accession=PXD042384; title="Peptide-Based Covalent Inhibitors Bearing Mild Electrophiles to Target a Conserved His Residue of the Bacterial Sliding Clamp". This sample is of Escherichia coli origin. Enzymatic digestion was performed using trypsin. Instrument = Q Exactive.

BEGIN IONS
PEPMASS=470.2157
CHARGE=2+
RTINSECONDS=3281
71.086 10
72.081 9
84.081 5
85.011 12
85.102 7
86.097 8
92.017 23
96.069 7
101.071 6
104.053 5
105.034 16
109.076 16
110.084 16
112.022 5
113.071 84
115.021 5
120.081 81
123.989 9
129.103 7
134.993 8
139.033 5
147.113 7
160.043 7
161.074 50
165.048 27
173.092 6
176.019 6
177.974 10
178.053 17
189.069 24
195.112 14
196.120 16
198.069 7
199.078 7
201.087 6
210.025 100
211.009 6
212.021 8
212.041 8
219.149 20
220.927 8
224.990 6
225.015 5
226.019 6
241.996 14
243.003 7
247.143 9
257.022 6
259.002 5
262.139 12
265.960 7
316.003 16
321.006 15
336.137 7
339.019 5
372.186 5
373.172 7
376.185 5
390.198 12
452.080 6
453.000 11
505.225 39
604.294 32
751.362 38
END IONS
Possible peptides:
#1 GMFVDQDK (prob. 0.99)
Mods: none
Calculated monoisotopic mass: 938.4168 Da
Share of listed intensity explained: 36%
Order not fixed by the main ion series: G1-M2
Annotated peaks: y1 at 147.113, y2 at 262.139, y3 at 390.198, y4 at 505.225, y5 at 604.294, y6 at 751.362, y6²⁺ at 376.185, b2 at 189.069, b3 at 336.137, y1-H2O at 129.103, y3-H2O at 372.186, y3-NH3 at 373.172, a2 at 161.074, immonium V at 72.081, immonium K-NH3 at 84.081, immonium Q at 101.071, immonium M at 104.053, immonium F at 120.081